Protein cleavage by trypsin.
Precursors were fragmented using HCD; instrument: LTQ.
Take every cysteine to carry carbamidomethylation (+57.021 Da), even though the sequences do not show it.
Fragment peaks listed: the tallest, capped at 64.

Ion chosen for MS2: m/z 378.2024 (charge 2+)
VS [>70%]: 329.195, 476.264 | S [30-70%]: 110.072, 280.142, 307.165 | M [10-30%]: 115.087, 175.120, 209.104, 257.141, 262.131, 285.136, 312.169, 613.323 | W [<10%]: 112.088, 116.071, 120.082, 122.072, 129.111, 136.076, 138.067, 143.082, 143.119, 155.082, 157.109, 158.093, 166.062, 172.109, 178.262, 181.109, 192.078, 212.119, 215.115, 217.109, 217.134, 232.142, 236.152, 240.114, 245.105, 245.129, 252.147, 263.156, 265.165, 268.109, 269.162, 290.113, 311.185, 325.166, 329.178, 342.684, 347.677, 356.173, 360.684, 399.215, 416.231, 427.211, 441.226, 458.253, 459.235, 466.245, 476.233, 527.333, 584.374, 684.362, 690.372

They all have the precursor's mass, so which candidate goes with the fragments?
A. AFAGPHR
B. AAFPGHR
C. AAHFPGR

AAHFPGR, labeled C. Matched b and y ions by option: 4 for A, 7 for B and 11 for C.

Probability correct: 99%
Peak annotations: 110.07: imm H, 112.09: imm R-NH3, 115.09: a2, 120.08: imm F, 143.08: b2, 155.08: PG internal, 157.11: y1-H2O, 158.09: y1-NH3, 175.12: y1, 181.11: AH-CO internal, 209.10: AH internal, 215.12: y2-NH3, 217.13: FP-CO internal, 232.14: y2, 245.13: FP internal, 252.15: a3, 257.14: HF-CO internal, 262.13: b3-H2O, 280.14: b3, 285.14: HF internal, 307.17: y5 2+, 311.19: y3-H2O, 312.17: y3-NH3, 329.20: y3, 342.68: y6 2+, 356.17: AHF internal, 399.22: a4, 427.21: b4, 458.25: y4-H2O, 459.24: y4-NH3, 476.26: y4, 613.32: y5, 684.36: y6